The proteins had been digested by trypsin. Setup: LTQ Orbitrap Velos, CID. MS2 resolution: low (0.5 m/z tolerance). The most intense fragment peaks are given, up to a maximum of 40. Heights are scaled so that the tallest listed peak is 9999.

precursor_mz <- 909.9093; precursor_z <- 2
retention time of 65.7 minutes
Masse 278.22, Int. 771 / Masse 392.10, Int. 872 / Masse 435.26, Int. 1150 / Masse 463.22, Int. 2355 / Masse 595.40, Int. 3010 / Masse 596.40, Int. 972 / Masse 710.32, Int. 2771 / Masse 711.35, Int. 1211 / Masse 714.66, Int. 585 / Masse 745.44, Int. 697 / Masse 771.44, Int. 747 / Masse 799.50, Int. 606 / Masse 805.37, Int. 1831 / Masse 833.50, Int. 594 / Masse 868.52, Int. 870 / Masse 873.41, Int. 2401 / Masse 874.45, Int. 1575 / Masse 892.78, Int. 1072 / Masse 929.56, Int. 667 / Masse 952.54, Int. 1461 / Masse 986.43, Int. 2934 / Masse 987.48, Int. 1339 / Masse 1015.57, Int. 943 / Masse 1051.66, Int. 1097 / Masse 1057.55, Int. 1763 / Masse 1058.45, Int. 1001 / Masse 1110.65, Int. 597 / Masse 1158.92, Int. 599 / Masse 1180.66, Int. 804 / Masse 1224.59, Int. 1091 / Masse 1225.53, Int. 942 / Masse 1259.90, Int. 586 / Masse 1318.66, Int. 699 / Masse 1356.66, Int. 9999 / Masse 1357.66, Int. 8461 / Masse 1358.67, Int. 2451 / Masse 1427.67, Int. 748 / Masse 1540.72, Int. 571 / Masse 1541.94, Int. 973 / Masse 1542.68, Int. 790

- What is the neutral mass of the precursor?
  1817.804 Da [(m/z − 1.00728) × 2].

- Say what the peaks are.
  {"435.26": "y3 +RPY", "595.40": "y4 +C[Carbamidomethyl]", "710.32": "y5 +D", "873.41": "y6 +Y", "986.43": "y7 +L", "1057.55": "y8 +A", "1356.66": "y11 +PTT", "1427.67": "y12 +A", "714.66": "y12++", "771.44": "y13++ +N", "278.22": "b2 +YN", "392.10": "b3 +N", "463.22": "b4 +A", "833.50": "b8", "1224.59": "b11 +LYD", "1540.72": "b13 +C[Carbamidomethyl]R", "745.44": "b7-NH3", "929.56": "b9-NH3", "805.37": "a8", "596.40": "y4 isotope", "711.35": "y5 isotope", "874.45": "y6 isotope", "987.48": "y7 isotope", "1058.45": "y8 isotope", "1225.53": "b11 isotope", "1357.66": "y11 isotope"}

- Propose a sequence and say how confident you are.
  - YNNAPTTALYDC[Carbamidomethyl]RPY (confidence 0.99)

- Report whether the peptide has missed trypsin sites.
  Missed sites: 0.